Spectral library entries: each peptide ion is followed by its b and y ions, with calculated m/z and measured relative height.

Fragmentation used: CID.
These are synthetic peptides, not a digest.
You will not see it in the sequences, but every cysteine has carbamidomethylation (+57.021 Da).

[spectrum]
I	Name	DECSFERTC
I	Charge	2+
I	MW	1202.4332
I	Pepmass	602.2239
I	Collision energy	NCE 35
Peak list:
#1 179.048 9 = y1
#2 245.077 18 = b2
#3 280.096 25 = y2
#4 405.107 28 = b3
#5 436.197 53 = y3
#6 462.679 3 = b7²⁺
#7 480.189 100 = y7²⁺
#8 492.139 9 = b4
#9 513.203 7 = b8²⁺
#10 544.710 5 = y8²⁺
#11 565.240 63 = y4
#12 639.208 11 = b5
#13 712.308 44 = y5
#14 768.250 21 = b6
#15 799.340 72 = y6
#16 924.352 49 = b7
#17 959.371 37 = y7
#18 1025.399 49 = b8

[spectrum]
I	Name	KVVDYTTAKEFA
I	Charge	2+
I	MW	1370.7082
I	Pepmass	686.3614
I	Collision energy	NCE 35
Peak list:
#1 228.171 8 = b2
#2 237.123 11 = y2
#3 327.239 12 = b3
#4 366.166 5 = y3
#5 384.200 10 = y7²⁺
#6 404.216 4 = b7²⁺
#7 439.735 5 = b8²⁺
#8 442.266 75 = b4
#9 465.732 5 = y8²⁺
#10 494.261 31 = y4
#11 503.782 6 = b9²⁺
#12 523.245 2 = y9²⁺
#13 565.298 21 = y5
#14 568.303 61 = b10²⁺
#15 572.780 11 = y10²⁺
#16 605.329 36 = b5
#17 622.314 6 = y11²⁺
#18 641.838 100 = b11²⁺
#19 666.346 22 = y6
#20 706.377 19 = b6
#21 767.393 34 = y7
#22 807.425 16 = b7
#23 878.462 61 = b8
#24 930.457 99 = y8
#25 1006.557 59 = b9
#26 1045.484 34 = y9
#27 1135.599 24 = b10
#28 1144.552 59 = y10
#29 1243.620 30 = y11

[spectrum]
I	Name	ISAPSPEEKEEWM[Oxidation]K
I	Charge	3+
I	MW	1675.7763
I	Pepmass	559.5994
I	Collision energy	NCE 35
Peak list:
#1 201.123 6 = b2
#2 272.160 2 = b3
#3 498.229 2 = y7²⁺
#4 611.276 2 = y9²⁺
#5 654.792 4 = y10²⁺
#6 703.319 54 = y11²⁺
#7 738.837 100 = y12²⁺
#8 782.353 66 = y13²⁺

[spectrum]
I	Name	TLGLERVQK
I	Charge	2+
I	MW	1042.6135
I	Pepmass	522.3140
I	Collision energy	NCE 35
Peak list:
#1 215.139 16 = b2
#2 272.160 14 = b3
#3 275.171 2 = y2
#4 335.698 2 = b6²⁺
#5 374.240 3 = y3
#6 385.245 4 = b4
#7 386.737 4 = y6²⁺
#8 415.248 75 = y7²⁺
#9 449.261 7 = b8²⁺
#10 471.790 24 = y8²⁺
#11 514.287 100 = b5
#12 530.341 16 = y4
#13 659.383 29 = y5
#14 670.388 9 = b6
#15 769.457 15 = b7
#16 772.468 7 = y6
#17 829.489 93 = y7
#18 897.515 32 = b8

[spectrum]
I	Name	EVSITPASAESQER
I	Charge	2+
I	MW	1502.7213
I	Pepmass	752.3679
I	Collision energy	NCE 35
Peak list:
#1 304.162 3 = y2
#2 316.150 3 = b3
#3 403.686 1 = y7²⁺
#4 429.234 6 = b4
#5 432.220 3 = y3
#6 439.204 3 = y8²⁺
#7 487.731 7 = y9²⁺
#8 519.252 10 = y4
#9 530.282 17 = b5
#10 538.254 10 = y10²⁺
#11 594.796 4 = y11²⁺
#12 627.335 4 = b6
#13 638.312 19 = y12²⁺
#14 648.295 7 = y5
#15 687.847 7 = y13²⁺
#16 698.372 12 = b7
#17 719.332 28 = y6
#18 785.404 7 = b8
#19 806.364 11 = y7
#20 856.441 1 = b9
#21 877.401 4 = y8
#22 974.454 100 = y9
#23 985.484 4 = b10
#24 1072.516 3 = b11
#25 1075.501 32 = y10
#26 1188.585 4 = y11
#27 1200.574 3 = b12
#28 1275.618 3 = y12
#29 1329.617 3 = b13
#30 1374.686 1 = y13